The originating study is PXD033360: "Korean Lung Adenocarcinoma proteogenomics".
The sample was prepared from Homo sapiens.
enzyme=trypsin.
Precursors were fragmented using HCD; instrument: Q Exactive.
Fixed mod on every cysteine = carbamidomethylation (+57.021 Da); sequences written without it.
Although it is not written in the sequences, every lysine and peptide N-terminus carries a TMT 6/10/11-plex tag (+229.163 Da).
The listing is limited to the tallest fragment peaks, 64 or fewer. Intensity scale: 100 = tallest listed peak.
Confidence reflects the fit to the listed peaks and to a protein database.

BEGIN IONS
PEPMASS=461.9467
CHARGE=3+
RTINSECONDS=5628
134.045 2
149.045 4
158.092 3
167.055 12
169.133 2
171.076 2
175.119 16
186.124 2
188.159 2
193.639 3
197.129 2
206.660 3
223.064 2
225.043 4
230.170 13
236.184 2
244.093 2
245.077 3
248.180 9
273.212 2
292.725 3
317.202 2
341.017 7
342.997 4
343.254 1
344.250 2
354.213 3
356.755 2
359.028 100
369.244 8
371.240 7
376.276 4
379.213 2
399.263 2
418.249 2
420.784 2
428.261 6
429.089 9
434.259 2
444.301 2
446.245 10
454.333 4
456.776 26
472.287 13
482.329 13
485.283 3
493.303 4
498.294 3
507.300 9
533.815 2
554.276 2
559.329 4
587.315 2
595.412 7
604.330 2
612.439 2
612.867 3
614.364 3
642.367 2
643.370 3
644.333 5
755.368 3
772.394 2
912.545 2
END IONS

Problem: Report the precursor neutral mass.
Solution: Using (m/z − 1.00728) × 3, the mass is 1382.818 Da.

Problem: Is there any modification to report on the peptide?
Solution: No modifications to list.

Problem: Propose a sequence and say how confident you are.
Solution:
1) RLLQGDTPVR [firm, 99%]

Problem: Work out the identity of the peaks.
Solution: 175.12 y1+ +R, 371.24 y3+ +PV, 186.12 y3++, 472.29 y4+ +T, 587.32 y5+ +D, 644.33 y6+ +G, 772.39 y7+ +Q, 193.64 b1++ +R, 612.44 b3+ +LL, 399.26 b5++ +QG, 912.55 b6+ +D, 456.78 b6++, 507.30 b7++ +T, 158.09 y1-NH3+, 354.21 y3-NH3+, 755.37 y7-NH3+, 482.33 b2-NH3+, 595.41 b3-NH3+, 498.29 b7-H2O++, 230.17 whole tag

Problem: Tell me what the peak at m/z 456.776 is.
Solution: m/z 456.776 is labelled b6++, which refers to the first 6 residues (RLLQGD), charge 2+.

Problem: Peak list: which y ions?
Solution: y1, y3, y4, y5, y6 and y7.

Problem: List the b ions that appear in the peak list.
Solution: b1, b3, b5, b6 and b7.